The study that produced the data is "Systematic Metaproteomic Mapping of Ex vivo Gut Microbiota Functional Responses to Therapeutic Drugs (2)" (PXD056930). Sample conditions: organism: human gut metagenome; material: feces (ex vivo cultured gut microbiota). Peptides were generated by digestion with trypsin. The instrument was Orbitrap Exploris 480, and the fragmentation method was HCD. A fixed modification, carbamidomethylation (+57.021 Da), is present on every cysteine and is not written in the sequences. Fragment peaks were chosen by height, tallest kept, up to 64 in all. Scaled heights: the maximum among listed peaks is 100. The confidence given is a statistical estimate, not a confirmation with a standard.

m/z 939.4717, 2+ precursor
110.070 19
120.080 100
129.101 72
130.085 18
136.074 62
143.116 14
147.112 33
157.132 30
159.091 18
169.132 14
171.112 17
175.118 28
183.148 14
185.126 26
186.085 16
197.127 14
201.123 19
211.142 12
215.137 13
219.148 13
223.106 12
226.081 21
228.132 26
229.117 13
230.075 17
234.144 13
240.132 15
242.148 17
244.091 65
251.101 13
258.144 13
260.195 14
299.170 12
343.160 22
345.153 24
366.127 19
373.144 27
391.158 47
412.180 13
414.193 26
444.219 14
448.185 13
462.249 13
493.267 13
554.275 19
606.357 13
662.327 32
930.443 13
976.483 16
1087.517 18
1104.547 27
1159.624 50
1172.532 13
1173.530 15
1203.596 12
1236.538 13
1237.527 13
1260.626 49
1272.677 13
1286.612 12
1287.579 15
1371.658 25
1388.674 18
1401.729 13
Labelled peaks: y1 +K = 147.112, y2 +S = 234.144, y4 +DL = 462.249, y6 +AE = 662.327, y9 +NTV = 976.483, y10 +Q = 1104.547, y11 +V = 1203.596, y12 +G = 1260.626, y13 +Q = 1388.674, b2 +EN = 244.091, b3 +F = 391.158, y1-H2O = 129.101, y1-NH3 = 130.085, y10-NH3 = 1087.517, y13-NH3 = 1371.658, b2-H2O = 226.081, b3-H2O = 373.144, precursor-H2O++ = 930.443, F immonium = 120.080
Peptide candidates:
- ENFVQGVQNTVAEDLSK - very likely, 90%
PTMs: none | Molecular formula: C80H128N22O30 | Error: +6.5 ppm | Explained intensity: 43% | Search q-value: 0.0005 | Neutral mass: 1876.929 Da | Order not fixed by the main ion series: E1-N2, N9-V11, A12-E13, D14-L15